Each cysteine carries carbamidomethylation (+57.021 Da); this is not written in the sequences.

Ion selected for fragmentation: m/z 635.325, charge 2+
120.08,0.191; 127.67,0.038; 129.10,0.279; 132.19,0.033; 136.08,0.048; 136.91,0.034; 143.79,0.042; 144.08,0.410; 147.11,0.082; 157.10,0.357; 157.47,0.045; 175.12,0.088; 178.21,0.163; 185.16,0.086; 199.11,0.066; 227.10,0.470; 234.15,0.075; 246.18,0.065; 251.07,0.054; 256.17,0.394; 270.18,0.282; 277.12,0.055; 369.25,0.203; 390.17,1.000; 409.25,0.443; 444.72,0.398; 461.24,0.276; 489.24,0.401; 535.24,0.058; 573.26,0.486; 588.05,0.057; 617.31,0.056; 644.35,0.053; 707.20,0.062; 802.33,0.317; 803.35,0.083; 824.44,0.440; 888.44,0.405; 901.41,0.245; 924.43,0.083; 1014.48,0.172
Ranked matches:
#1 [+43.0058]-LVLVNDPDADR [fairly high, 90%]
PTMs: carbamylation on the N-terminus; Calculated monoisotopic mass: 1268.6361 Da; Share of listed intensity explained: 30%; Bond coverage: 6 of 10; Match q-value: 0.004; Precursor neutral mass: 1268.635 Da; Residues the ladder does not order: N5-D6, P7-D10
Matched peaks: {"129.10": "a1", "157.10": "b1", "175.12": "y1", "256.17": "b2", "369.25": "b3", "573.26": "y5", "802.33": "y7", "901.41": "y8", "1014.48": "y9"}

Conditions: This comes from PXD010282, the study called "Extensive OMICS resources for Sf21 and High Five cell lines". The study covers Spodoptera frugiperda and Trichoplusia ni. Sample details: strain: High Five; material: cells; extract: tryptic peptides, high pH reversed-phase prefractionated; method: MaxQuant Andromeda peak list, HCD FTMS. The peptides result from digestion with trypsin. Multiply charged fragments may be listed at their singly charged m/z, since the data were charge-deconvoluted.